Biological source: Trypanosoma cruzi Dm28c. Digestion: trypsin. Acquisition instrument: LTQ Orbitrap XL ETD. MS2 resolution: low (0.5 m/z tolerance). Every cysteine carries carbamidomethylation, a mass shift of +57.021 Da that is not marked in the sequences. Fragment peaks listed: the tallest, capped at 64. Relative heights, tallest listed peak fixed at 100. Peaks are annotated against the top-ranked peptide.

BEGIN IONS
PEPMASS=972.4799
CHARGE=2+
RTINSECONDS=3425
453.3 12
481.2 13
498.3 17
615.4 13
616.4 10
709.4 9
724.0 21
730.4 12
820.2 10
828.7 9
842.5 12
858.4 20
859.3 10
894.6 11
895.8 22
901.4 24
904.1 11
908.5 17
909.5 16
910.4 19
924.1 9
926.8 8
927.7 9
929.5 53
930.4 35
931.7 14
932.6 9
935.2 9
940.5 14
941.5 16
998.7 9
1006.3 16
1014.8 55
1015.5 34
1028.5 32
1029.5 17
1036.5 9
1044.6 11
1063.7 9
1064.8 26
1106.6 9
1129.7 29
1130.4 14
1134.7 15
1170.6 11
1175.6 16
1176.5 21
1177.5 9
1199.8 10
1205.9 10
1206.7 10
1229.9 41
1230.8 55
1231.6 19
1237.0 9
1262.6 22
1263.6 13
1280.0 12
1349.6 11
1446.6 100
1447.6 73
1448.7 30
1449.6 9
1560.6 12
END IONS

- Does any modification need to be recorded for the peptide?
  No modifications to list.

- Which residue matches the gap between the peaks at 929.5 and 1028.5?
  For a gap of 99.0, the match is valine (V), with residue mass 99.1.

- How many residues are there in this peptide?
  19 residues.

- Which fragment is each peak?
  615.4 y5+; 730.4 y6+ +D; 858.4 y7+ +Q; 929.5 y8+ +A; 1028.5 y9+ +V; 1175.6 y10+ +F; 1262.6 y11+ +S; 1349.6 y12+ +S; 1446.6 y13+ +P; 724.0 y13++; 1560.6 y14+ +N; 894.6 y17++ +VGA; 498.3 b6+; 481.2 b6-NH3+; 859.3 y7+ isotope; 930.4 y8+ isotope; 1029.5 y9+ isotope; 1263.6 y11+ isotope; 1447.6 y13+ isotope

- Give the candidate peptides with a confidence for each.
  VGVGANPSSFVAQDYFSAK, probability 0.99

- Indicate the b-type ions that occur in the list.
  b6.

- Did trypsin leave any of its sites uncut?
  The peptide contains none.

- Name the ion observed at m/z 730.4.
  Identity of m/z 730.4: y6+ - the last 6 residues (DYFSAK), charge 1+.